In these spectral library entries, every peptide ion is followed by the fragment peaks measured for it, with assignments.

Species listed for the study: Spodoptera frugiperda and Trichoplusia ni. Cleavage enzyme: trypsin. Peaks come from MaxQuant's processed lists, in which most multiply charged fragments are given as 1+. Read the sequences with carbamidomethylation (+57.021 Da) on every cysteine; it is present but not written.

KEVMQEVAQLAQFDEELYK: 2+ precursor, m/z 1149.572
{129.102, 27} [y1-H2O] {136.076, 6} [immonium Y] {147.112, 5} [y1] {196.702, 5} {200.103, 7} [int AQ] {231.115, 5} [int VM] {240.134, 18} [b2-H2O] {258.108, 7} [int QE] {258.144, 8} [b2] {260.104, 6} [int MQ]
{263.102, 6} [int FD] {310.175, 52} [y2] {313.186, 8} [int AQL] {316.155, 5} {330.150, 5} {339.202, 19} [b3-H2O] {357.215, 30} [b3] {374.124, 8} {389.146, 7} [int MQE] {411.191, 5}
{412.250, 9} {423.262, 21} [y3] {468.249, 9} {483.174, 6} {487.211, 6} {488.251, 7} [b4] {521.188, 6} [int FDEE] {552.300, 21} [y4] {599.290, 7} [b5-NH3] {616.314, 8} [b5]
{617.304, 6} {681.347, 20} [y5] {717.360, 8} [a6] {720.278, 6} {745.350, 40} [b6] {796.375, 26} [y6] {797.365, 5} {816.416, 11} {833.361, 8} {844.419, 58} [b7]
{915.450, 35} [b8] {916.465, 9} {932.492, 7} {943.441, 47} [y7] {1043.520, 37} [b9] {1054.484, 10} [y8-NH3] {1055.461, 6} {1071.494, 9} [y8] {1141.585, 9} {1142.533, 79} [y9]
{1156.603, 42} [b10] {1227.633, 22} [b11] {1255.620, 71} [y10] {1355.698, 8} [b12] {1366.670, 7} [y11-NH3] {1383.671, 29} [y11] {1454.717, 100} [y12] {1456.711, 21} {1553.795, 27} [y13] {1682.837, 7} [y14]
{1683.804, 8} {1805.673, 6} {1942.943, 16} {2298.146, 81}
Estimated probability: 99%